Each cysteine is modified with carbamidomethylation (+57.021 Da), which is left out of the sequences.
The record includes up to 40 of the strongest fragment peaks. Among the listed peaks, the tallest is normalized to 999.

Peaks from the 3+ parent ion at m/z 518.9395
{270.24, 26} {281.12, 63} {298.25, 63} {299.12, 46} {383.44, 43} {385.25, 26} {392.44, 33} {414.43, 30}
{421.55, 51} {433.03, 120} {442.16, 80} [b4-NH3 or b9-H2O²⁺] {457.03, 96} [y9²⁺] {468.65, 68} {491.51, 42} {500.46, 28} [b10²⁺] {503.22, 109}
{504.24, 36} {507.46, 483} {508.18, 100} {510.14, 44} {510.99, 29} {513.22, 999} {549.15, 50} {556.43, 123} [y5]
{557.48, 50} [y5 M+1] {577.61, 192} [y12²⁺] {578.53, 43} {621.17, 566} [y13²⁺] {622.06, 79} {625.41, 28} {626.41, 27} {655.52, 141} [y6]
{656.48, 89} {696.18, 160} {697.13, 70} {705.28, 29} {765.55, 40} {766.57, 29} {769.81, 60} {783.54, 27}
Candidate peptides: {"QWSGAIASVVGNTHK": 0.99}
Modifications: none; Theoretical neutral mass: 1553.7950 Da; Matched intensity: 29%; From protein: Laminin G domain-containing protein (SELMODRAFT_421556, D8SFM7); Position in protein: 228-242; Measured neutral mass: 1553.797 Da; Residues whose order the peaks leave open: Q1-W2, G4-I6, A7-V9, G11-K15

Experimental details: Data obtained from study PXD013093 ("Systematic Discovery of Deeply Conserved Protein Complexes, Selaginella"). organism=Selaginella moellendorffii. Experimental condition: run type: fraction series; material: green tissue; extract: native protein extract, size exclusion chromatography; fraction: SEC fraction 30. Digestion of the proteins employed trypsin. Spectra were acquired on Orbitrap Fusion Lumos. Fragment tolerance: 0.5 m/z.